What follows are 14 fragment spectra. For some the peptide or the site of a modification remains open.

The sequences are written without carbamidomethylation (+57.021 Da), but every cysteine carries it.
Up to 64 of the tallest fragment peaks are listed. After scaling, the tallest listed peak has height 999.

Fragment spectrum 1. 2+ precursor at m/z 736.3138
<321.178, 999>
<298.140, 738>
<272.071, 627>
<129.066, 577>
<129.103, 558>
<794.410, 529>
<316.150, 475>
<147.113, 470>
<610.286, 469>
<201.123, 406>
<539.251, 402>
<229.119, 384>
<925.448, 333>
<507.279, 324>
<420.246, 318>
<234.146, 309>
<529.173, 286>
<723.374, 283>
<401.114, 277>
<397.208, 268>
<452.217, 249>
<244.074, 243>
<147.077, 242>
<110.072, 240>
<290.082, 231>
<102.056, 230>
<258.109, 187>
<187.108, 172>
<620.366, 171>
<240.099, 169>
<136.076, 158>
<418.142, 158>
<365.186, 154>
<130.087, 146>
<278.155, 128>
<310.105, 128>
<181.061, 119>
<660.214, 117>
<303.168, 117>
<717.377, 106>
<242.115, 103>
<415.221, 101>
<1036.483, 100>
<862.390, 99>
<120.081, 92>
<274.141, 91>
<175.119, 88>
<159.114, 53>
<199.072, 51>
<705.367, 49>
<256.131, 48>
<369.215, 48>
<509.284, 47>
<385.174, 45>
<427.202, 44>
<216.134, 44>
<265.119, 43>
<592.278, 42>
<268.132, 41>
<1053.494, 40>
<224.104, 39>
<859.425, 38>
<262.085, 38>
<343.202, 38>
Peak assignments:
a1: 102.056
y1-18: 129.103
y1-17: 130.087
y1: 147.113
a2: 262.085
b2-18: 272.071
y2: 278.155
b2: 290.082
y3: 365.186
b3-18: 401.114
internal CEQ: 418.142
y4: 452.217
b4-18: 529.173
y5: 539.251
y6-18: 592.278
y6: 610.286
b5-18: 660.214
y7-18: 705.367
y7: 723.374
y8: 794.410
y9: 925.448
y10-17: 1036.483
y10: 1053.494
Likeliest peptide: ECEQMALASSSMK
Confidence: almost certain, 99%
Theoretical neutral mass: 1470.6153 Da
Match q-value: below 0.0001
Protein match: FRQ-interacting RNA helicase (frh, Q1K502)
Location: 452-464
Measured neutral mass: 1470.613 Da

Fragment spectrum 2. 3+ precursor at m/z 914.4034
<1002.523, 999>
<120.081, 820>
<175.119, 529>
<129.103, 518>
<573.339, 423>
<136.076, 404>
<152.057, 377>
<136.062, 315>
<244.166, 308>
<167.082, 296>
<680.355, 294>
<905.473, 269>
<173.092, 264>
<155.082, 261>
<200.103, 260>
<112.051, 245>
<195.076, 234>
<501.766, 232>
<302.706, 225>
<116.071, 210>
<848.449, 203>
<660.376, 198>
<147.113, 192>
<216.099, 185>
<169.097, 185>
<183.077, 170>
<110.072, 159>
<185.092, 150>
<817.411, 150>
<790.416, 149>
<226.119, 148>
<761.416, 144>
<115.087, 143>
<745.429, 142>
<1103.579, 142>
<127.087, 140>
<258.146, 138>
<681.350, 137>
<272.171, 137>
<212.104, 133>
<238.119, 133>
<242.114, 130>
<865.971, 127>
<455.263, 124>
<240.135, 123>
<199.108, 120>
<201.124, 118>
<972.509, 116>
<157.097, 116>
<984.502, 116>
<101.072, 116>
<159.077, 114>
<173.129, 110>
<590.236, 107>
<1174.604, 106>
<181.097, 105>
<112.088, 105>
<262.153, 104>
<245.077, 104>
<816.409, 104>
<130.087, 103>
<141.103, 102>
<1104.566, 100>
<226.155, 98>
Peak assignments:
immonium Q: 101.072
immonium R-17: 112.088
immonium F: 120.081
y1: 175.119
b2-17: 183.077
b2: 200.103
internal PGS: 242.114
y2: 262.153
y10^2+: 501.766
y5: 573.339
y6: 660.376
y7: 761.416
y8: 848.449
y9: 905.473
y10-18: 984.502
y10: 1002.523
y11: 1103.579
y12: 1174.604
Likeliest peptide: AQNT(ph)GTSTGSFGSGSFATPGSTSPTLSR
Confidence: less likely, 20%
Close rivals: AQNTGTS(ph)TGSFGSGSFATPGSTSPTLSR, less likely, 20%; AQNTGT(ph)STGSFGSGSFATPGSTSPTLSR, less likely, 15%; AQNTGTSTGS(ph)FGSGSFATPGSTSPTLSR, less likely, 10%
Localization is not certain.
Measured neutral mass: 2740.188 Da

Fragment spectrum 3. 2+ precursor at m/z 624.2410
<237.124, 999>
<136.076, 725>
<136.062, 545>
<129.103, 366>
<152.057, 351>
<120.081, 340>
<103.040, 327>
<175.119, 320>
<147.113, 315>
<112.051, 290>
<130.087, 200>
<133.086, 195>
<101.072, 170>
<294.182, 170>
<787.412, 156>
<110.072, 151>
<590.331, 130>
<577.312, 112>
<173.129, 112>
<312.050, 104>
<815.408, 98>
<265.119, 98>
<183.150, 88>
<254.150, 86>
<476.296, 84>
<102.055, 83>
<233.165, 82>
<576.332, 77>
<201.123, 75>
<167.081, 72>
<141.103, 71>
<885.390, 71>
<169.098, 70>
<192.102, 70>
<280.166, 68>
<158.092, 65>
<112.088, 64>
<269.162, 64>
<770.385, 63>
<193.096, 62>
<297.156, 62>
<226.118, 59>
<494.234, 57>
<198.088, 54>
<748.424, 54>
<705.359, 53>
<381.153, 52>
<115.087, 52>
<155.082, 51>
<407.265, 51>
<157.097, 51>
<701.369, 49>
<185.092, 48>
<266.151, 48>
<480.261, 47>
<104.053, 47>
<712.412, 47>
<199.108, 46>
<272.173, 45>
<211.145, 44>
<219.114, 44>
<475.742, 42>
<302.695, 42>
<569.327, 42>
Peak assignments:
immonium Q: 101.072
immonium F: 120.081
y1-18: 129.103
y1-17: 130.087
immonium Y: 136.076
y1: 147.113
a2: 237.124
b2: 265.119
y2: 294.182
y3: 407.265
y4-98: 476.296
y5-98: 590.331
y7-98: 885.390
Likeliest peptide: TYS(ph)QNS(ph)LFK
Confidence: almost certain, 98%
Theoretical neutral mass: 1246.4672 Da
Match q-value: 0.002
Protein match: Cytosolic neutral trehalase (treB, O42783)
Location: 47-55
Measured neutral mass: 1246.467 Da

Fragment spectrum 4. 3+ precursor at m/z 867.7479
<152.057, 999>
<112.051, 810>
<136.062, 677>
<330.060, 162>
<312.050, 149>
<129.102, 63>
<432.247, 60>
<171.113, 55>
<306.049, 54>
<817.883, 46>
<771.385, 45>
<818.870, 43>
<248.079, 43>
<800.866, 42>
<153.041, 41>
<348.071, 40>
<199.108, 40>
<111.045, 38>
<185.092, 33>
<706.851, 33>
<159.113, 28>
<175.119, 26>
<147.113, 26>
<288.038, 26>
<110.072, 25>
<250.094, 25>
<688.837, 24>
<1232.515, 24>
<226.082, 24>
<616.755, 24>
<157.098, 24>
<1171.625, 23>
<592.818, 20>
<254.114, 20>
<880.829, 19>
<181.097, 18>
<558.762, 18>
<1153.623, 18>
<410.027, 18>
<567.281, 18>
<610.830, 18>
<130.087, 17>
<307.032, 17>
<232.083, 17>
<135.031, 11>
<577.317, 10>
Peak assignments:
immonium H: 110.072
y1-18: 129.102
y1-17: 130.087
y1: 147.113
y4: 432.247
b11-18^2+: 577.317
y12^2+: 616.755
b11-18: 1153.623
b11: 1171.625
y12: 1232.515
Likeliest peptide: KLITHTSTSTTPTPSSSSSST(ph)PTSK
Confidence: less likely, 15%
Close rivals: KLITHTSTSTTPTPSSSSSS(ph)TPTSK, less likely, 5%; KLITHTSTSTTPTPSSSSS(ph)STPTSK, less likely, 5%; KLITHTSTSTTPTPSSS(ph)SSSTPTSK, less likely, 5%
Localization is not certain.
Measured neutral mass: 2600.222 Da

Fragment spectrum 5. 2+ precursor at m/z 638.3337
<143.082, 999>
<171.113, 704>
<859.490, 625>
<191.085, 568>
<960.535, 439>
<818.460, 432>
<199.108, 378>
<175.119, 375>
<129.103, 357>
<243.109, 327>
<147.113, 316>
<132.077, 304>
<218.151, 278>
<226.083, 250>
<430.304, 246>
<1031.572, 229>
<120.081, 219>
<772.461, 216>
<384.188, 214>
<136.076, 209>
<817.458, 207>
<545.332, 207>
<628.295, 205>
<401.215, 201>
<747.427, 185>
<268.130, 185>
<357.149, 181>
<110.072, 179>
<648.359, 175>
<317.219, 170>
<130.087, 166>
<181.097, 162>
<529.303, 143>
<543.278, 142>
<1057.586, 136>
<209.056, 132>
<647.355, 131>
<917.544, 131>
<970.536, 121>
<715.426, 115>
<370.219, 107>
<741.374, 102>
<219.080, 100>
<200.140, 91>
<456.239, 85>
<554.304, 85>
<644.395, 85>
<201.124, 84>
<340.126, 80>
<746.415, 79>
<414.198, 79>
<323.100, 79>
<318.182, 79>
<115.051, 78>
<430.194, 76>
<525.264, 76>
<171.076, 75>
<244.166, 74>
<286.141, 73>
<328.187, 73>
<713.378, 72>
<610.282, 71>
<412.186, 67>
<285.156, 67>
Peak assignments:
y1-18: 129.103
y1-17: 130.087
y1: 147.113
a2: 191.085
y2-18: 200.140
y2-17: 201.124
y2: 218.151
b2: 219.080
internal PTS-18: 268.130
internal PTS: 286.141
y3: 317.219
internal VDL: 328.187
internal PTSGA: 414.198
y4: 430.304
y11^2+: 529.303
y5: 545.332
y6: 644.395
y7: 715.426
y8: 772.461
y9: 859.490
y10: 960.535
y11: 1057.586
Likeliest peptide: SMPTSGAVDLVAK
Confidence: almost certain, 99%
Theoretical neutral mass: 1274.6540 Da
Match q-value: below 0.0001
Protein match: Phosphoglucomutase (NCU10058, Q7SCJ9)
Location: 324-336
Measured neutral mass: 1274.653 Da

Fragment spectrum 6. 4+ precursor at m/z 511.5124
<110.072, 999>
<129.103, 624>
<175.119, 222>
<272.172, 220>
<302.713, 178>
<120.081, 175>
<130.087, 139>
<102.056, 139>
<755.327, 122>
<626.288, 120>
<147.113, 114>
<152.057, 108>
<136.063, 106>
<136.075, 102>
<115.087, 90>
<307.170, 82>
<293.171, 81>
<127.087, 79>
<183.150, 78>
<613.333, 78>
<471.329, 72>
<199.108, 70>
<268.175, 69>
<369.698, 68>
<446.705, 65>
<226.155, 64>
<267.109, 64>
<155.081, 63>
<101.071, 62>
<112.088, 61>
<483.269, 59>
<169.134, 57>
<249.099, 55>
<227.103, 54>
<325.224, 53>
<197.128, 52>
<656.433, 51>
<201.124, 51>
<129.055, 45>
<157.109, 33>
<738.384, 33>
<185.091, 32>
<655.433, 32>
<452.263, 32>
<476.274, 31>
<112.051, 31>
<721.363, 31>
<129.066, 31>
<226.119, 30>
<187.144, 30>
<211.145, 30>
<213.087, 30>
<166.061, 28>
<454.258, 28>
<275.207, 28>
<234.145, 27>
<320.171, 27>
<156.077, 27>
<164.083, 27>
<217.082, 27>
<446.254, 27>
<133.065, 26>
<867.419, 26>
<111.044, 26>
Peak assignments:
immonium E: 102.056
immonium R-17: 112.088
y1-18: 129.103
y1-17: 130.087
y1: 147.113
b2-17: 268.175
y2: 275.207
b7^2+: 369.698
b4-17: 452.263
y4: 471.329
b7-17: 721.363
b7: 738.384
b8: 867.419
Likeliest peptide: KRPSPGDEPESS(ph)PKPVKK
Confidence: more likely than not, 70%
Close rivals: KRPSPGDEPES(ph)SPKPVKK, less likely, 20%
Localization is not certain.
Protein match: HIT-type domain-containing protein (NCU01780, Q1K5P9)
Location: 106-123
Measured neutral mass: 2042.020 Da

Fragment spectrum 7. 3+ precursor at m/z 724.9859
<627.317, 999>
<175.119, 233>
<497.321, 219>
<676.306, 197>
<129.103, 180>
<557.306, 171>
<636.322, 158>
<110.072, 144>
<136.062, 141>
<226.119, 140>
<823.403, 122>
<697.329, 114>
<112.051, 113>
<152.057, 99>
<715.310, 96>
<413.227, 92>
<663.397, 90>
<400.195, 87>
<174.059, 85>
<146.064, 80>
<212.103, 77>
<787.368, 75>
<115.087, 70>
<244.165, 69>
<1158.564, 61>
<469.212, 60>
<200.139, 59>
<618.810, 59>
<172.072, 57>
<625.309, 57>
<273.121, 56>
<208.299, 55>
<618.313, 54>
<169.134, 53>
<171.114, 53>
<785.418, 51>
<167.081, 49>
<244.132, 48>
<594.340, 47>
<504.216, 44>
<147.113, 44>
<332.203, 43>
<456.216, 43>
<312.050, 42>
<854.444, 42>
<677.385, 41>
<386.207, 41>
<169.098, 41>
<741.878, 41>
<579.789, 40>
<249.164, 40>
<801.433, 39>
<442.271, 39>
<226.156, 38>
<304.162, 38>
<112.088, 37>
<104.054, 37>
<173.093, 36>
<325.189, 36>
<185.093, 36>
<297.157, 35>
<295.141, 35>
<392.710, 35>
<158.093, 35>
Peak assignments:
immonium M: 104.054
immonium R-17: 112.088
a1: 146.064
y1-17: 158.093
b1: 174.059
y1: 175.119
y4^2+: 249.164
y6-98^2+: 332.203
b8-18^2+: 456.216
y4: 497.321
b4: 504.216
y6-98: 663.397
b6: 715.310
Likeliest peptide: (ac)-MDKSPNITASASS(ph)PS(ph)PPKR
Confidence: more likely than not, 70%
Close rivals: (ac)-MDKSPNITASAS(ph)SPS(ph)PPKR, less likely, 10%; (ac)-MDKSPNITAS(ph)ASSPS(ph)PPKR, less likely, 5%
Localization is not certain.
Protein match: Phospholipid metabolism enzyme regulator (NCU08961, V5IMV5)
Location: 1-19
Measured neutral mass: 2171.936 Da

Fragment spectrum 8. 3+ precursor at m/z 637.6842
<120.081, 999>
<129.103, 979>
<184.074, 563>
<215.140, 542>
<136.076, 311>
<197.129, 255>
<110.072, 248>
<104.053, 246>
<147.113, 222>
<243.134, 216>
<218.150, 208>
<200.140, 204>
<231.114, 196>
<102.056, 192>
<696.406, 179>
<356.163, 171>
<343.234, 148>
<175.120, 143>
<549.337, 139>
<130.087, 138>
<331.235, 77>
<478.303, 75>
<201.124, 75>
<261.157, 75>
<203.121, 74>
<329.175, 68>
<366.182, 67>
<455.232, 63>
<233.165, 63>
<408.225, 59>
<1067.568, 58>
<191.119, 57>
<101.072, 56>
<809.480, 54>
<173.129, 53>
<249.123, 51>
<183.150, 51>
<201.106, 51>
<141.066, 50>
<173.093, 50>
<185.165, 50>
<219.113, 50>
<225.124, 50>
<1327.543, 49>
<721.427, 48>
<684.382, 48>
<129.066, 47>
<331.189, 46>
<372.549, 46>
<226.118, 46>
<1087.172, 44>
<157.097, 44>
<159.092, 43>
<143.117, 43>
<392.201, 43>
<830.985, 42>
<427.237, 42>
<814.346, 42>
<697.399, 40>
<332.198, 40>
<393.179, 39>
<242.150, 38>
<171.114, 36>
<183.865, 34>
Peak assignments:
a1: 102.056
immonium M: 104.053
immonium F: 120.081
y1-18: 129.103
y1-17: 130.087
internal VA-28: 143.117
y1: 147.113
internal VA: 171.114
internal TA: 173.093
internal FA-28: 191.119
y2-18: 200.140
y2-17: 201.124
internal MV-28: 203.121
a2: 215.140
y2: 218.150
internal FA: 219.113
b2-18: 225.124
internal MV: 231.114
b2: 243.134
y3: 331.235
internal LFA: 332.198
b3-18: 356.163
internal FAF: 366.182
b4-18: 455.232
y4: 478.303
y5: 549.337
y12^2+: 684.382
y6: 696.406
y9: 1067.568
Likeliest peptide: ELMVAKTAEELFAFLAK
Confidence: almost certain, 99%
Theoretical neutral mass: 1910.0223 Da
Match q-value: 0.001
Protein match: glucokinase (NCU00575, Q7SF75)
Location: 337-353
Measured neutral mass: 1910.031 Da

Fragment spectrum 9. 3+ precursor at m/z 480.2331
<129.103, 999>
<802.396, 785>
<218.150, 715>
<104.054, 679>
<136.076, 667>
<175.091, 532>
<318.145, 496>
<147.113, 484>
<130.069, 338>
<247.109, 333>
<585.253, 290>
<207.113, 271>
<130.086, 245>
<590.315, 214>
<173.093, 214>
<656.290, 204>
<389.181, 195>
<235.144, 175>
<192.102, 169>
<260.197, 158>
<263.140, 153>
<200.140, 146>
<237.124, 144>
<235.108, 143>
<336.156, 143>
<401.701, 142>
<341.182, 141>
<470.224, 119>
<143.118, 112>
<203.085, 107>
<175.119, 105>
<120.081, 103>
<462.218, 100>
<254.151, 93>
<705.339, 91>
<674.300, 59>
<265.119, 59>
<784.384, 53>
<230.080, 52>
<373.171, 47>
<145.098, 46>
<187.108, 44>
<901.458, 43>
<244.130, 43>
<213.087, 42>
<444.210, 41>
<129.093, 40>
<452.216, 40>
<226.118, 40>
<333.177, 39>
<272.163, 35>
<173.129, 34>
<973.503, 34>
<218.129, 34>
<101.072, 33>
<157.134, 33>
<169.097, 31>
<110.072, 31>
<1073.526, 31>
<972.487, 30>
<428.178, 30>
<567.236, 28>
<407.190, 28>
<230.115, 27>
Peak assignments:
immonium M: 104.054
y1-18: 129.103
y1-17: 130.086
immonium Y: 136.076
internal TA-28: 145.098
y1: 147.113
internal TA: 173.093
a2: 175.091
y2-18: 200.140
b2: 203.085
internal AY-28: 207.113
internal PD: 213.087
y2: 218.150
internal AY: 235.108
internal YT-28: 237.124
internal DK: 244.130
internal YT-18: 247.109
internal TAV-18: 254.151
internal YT: 265.119
internal TAV: 272.163
internal AYT-18: 318.145
y3: 333.177
internal AYT: 336.156
internal PDK: 341.182
internal DKE: 373.171
y7^2+: 401.701
internal AYTA: 407.190
y4-18: 444.210
y4: 462.218
internal PDKE: 470.224
internal PDKED: 585.253
y5: 590.315
internal PDKEDA: 656.290
y6: 705.339
y7-18: 784.384
y7: 802.396
y8: 901.458
Likeliest peptide: MAYTAVPDKEDAK
Confidence: almost certain, 99%
Theoretical neutral mass: 1437.6810 Da
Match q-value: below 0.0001
Protein match: phenylalanine--tRNA ligase (NCU08888, Q1K6A2)
Location: 326-338
Measured neutral mass: 1437.677 Da

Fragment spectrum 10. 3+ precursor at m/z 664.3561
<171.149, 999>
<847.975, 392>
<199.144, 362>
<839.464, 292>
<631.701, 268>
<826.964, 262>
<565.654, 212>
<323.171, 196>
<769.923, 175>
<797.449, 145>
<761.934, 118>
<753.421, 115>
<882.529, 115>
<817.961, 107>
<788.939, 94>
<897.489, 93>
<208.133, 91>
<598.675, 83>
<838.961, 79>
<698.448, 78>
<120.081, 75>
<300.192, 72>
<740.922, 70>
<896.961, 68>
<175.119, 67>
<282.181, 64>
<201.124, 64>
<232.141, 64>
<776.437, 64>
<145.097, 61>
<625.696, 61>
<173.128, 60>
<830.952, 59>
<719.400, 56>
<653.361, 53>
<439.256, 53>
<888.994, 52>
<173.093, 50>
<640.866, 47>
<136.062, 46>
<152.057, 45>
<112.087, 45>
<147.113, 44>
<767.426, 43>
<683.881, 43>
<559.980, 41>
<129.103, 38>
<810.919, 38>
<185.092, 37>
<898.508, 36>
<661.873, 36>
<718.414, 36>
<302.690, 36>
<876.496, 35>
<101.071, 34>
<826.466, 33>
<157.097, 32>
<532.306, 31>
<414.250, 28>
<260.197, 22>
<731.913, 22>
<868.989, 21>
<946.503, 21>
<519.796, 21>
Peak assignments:
immonium Q: 101.071
immonium R-17: 112.087
internal TA-28: 145.097
a2: 171.149
internal TA: 173.093
internal VT-28: 173.128
y1: 175.119
b2: 199.144
internal VT: 201.124
y2: 232.141
b3-18: 282.181
b3: 300.192
y4-98: 414.250
y10-98^2+: 519.796
prec-98^3+: 631.701
b13-18^2+: 653.361
y12-98^2+: 661.873
y13-98^2+: 718.414
b14-17^2+: 731.913
y14-98^2+: 761.934
y15-98^2+: 797.449
y14^2+: 810.919
y16-98^2+: 847.975
y16^2+: 896.961
y17^2+: 946.503
Likeliest peptide: VVTASIQRPNLSGRLS(ph)GR
Confidence: more likely than not, 65%
Close rivals: VVTASIQRPNLS(ph)GRLSGR, less likely, 30%
Localization is not certain.
Protein match: Uncharacterized protein (NCU00074, Q7RX76)
Location: 101-118
Measured neutral mass: 1990.046 Da

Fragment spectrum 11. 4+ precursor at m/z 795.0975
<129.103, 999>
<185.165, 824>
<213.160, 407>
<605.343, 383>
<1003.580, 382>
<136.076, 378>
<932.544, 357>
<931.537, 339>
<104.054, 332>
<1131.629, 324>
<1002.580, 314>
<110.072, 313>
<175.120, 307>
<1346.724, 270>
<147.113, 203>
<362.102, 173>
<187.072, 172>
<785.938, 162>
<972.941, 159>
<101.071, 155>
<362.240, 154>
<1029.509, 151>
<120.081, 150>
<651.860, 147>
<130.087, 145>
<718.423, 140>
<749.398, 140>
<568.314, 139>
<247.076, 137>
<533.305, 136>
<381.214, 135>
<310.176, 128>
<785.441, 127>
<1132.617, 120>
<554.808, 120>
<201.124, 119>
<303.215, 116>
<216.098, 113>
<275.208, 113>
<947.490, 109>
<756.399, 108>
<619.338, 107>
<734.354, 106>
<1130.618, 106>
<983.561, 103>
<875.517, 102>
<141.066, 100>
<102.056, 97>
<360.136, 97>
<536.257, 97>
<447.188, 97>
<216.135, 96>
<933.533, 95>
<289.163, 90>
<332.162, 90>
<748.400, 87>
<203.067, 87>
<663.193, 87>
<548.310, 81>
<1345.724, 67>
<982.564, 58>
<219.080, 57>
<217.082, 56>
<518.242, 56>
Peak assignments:
immonium E: 102.056
immonium M: 104.054
immonium H: 110.072
y1-18: 129.103
y1-17: 130.087
y1: 147.113
a2: 185.165
b2: 213.160
y2: 275.208
y6^2+: 310.176
internal MDD: 362.102
y3: 362.240
y5: 548.310
y6: 619.338
y14^2+: 734.354
y7: 756.399
Likeliest peptide: LVMDDEGDMDIDTEMVDSHTATHAADSKK
Confidence: highly likely, 90%
Theoretical neutral mass: 3176.3584 Da
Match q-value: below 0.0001
Protein match: Nucleolar protein 56 (NCU06943, Q7S0H3)
Location: 437-465
Measured neutral mass: 3176.361 Da

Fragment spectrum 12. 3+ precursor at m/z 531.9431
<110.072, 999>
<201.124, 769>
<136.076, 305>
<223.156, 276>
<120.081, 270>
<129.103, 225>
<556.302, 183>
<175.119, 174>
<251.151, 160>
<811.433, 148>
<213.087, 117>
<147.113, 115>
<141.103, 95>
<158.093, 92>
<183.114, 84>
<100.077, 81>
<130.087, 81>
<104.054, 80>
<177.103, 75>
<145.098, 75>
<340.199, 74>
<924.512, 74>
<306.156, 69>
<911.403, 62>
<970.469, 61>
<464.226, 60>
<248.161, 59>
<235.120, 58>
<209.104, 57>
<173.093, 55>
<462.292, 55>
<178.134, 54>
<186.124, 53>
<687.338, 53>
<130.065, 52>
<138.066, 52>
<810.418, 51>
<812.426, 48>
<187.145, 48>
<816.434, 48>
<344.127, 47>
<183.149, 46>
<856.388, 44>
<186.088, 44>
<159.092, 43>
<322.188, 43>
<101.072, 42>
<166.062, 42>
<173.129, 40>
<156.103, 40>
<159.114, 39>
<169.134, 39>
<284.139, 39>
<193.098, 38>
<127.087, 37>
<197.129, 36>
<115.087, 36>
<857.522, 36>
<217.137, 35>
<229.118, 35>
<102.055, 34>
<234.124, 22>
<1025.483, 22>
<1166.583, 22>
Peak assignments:
immonium M: 104.054
immonium H: 110.072
immonium F: 120.081
a2: 158.093
immonium W: 159.092
y1: 175.119
b2: 186.088
y2: 322.188
internal GGKP: 340.199
y4: 556.302
y5: 687.338
y6-17: 856.388
y7: 970.469
y9: 1166.583
Likeliest peptide: NAGGKPVPWMPHFR
Confidence: almost certain, 99%
Theoretical neutral mass: 1592.8034 Da
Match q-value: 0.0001
Protein match: sterol 22-desaturase (NCU05278, Q7S8K7)
Location: 191-204
Measured neutral mass: 1592.807 Da

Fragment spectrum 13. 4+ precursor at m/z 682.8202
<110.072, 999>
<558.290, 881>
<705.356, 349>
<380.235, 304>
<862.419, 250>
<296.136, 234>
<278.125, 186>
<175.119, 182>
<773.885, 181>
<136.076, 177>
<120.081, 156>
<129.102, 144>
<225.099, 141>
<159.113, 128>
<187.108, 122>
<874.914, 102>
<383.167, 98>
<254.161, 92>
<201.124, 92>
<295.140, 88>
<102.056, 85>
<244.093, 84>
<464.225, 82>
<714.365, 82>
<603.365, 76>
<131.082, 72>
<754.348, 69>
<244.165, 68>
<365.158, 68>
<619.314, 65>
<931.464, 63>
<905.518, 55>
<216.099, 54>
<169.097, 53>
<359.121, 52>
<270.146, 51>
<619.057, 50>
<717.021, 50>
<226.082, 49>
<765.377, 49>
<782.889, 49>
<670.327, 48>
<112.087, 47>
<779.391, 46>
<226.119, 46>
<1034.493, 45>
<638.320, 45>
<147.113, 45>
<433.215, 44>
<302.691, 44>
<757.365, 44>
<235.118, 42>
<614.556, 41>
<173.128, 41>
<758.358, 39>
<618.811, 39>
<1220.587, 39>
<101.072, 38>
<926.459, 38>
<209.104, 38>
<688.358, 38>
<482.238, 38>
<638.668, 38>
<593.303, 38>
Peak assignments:
immonium Q: 101.072
immonium H: 110.072
immonium R-17: 112.087
immonium F: 120.081
a2: 131.082
internal SV-28: 159.113
internal SV-18: 169.097
internal SL-28: 173.128
y1: 175.119
internal SV: 187.108
internal SL: 201.124
internal AH: 209.104
internal HS: 225.099
internal PQ: 226.119
internal HP: 235.118
internal PR: 254.161
b3-18: 278.125
b3: 296.136
b4-18: 365.158
b4: 383.167
y5: 433.215
b5-18: 464.225
b5: 482.238
y11^2+: 558.290
y14-98^2+: 705.356
y14^2+: 754.348
b15-98^2+: 758.358
y8: 765.377
y15-98^2+: 773.885
y9: 862.419
y17-98^2+: 874.914
y18-98^2+: 931.464
Likeliest peptide: SAHSVSSLLSDHPQS(ph)PRPGQFSGGGR
Confidence: highly likely, 90%
Theoretical neutral mass: 2727.2515 Da
Protein match: Uncharacterized protein (NCU01818, Q7RWC3)
Location: 412-437
Measured neutral mass: 2727.252 Da

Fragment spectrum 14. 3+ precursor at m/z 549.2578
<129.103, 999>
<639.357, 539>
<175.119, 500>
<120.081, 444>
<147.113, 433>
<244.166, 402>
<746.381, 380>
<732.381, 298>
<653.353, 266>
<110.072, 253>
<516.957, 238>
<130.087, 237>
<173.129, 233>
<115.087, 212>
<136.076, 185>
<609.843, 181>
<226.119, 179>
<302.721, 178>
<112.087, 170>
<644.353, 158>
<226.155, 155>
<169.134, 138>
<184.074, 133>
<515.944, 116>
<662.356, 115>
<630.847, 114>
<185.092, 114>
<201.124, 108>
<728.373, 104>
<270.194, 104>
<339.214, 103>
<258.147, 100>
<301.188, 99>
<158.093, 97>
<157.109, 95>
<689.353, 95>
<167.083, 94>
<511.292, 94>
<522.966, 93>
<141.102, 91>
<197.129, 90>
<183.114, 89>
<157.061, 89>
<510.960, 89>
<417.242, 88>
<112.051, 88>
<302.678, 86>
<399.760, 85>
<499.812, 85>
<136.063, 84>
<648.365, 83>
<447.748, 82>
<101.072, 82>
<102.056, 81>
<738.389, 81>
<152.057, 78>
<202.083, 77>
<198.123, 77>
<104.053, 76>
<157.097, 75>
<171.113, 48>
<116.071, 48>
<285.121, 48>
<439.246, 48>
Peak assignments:
immonium E: 102.056
immonium R-17: 112.087
immonium F: 120.081
y1-18: 157.109
y1-17: 158.093
y1: 175.119
b2-18: 184.074
b2: 202.083
b3-18: 285.121
y3: 417.242
y6: 689.353
y7-18: 728.373
y7: 746.381
Likeliest peptide: SNTVAS(ph)FLGGTNLER
Confidence: about even, 40%
Close rivals: SNT(ph)VASFLGGTNLER, less likely, 25%; S(ph)NTVASFLGGTNLER, less likely, 20%
Localization is not certain.
Protein match: BAR domain-containing protein (NCU01068, Q1K8A1)
Location: 326-340
Measured neutral mass: 1644.752 Da

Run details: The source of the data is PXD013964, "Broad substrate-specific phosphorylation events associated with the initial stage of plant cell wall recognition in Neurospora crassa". Source organism: Neurospora crassa. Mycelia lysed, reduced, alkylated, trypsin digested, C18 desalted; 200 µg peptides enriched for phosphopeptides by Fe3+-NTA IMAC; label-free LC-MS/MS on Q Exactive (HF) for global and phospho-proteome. The protease used was trypsin.